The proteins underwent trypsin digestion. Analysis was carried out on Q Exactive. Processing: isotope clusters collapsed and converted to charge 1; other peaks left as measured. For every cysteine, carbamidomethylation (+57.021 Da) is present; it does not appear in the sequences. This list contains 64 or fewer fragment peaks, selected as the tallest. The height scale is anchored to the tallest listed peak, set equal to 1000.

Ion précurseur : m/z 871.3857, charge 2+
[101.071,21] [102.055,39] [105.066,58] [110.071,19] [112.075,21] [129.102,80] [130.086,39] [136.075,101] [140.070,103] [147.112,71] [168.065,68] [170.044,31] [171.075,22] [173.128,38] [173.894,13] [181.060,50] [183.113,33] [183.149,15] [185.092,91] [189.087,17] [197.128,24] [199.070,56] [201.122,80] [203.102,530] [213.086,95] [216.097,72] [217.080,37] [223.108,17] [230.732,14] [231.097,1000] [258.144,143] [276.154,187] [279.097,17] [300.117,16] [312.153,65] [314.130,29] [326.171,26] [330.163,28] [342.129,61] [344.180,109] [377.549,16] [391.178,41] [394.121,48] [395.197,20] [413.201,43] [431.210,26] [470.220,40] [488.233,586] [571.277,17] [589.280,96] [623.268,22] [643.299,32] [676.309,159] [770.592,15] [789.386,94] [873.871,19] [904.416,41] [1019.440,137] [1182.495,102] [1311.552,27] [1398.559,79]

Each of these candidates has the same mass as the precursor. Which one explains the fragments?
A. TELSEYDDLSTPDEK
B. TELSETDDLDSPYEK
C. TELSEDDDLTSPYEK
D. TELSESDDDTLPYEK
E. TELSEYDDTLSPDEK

A, peptide TELSEYDDLSTPDEK.

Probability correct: 99%
Peak labels: {"y1": 147.11, "y2": 276.15, "y3": 391.18, "y4": 488.23, "y5": 589.28, "y6": 676.31, "y7": 789.39, "y7^2": 395.20, "y8": 904.42, "y9": 1019.44, "y10": 1182.50, "y11": 1311.55, "y12": 1398.56, "b2": 231.10, "b3": 344.18, "b4": 431.21, "y1-18": 129.10, "y1-17": 130.09, "y2-18": 258.14, "y4-18": 470.22, "y5-18": 571.28, "b2-18": 213.09, "b3-18": 326.17, "b4-18": 413.20, "a2": 203.10, "int ST-18": 171.08, "int LS-28": 173.13, "int LS-18": 183.11, "int ST": 189.09, "int SE-18": 199.07, "int LS": 201.12, "int SE": 217.08, "int YD": 279.10, "int ELS-18": 312.15, "int TPD": 314.13, "int ELS": 330.16, "int PDE": 342.13, "int YDD": 394.12, "Imm-E": 102.06, "Imm-Y": 136.08}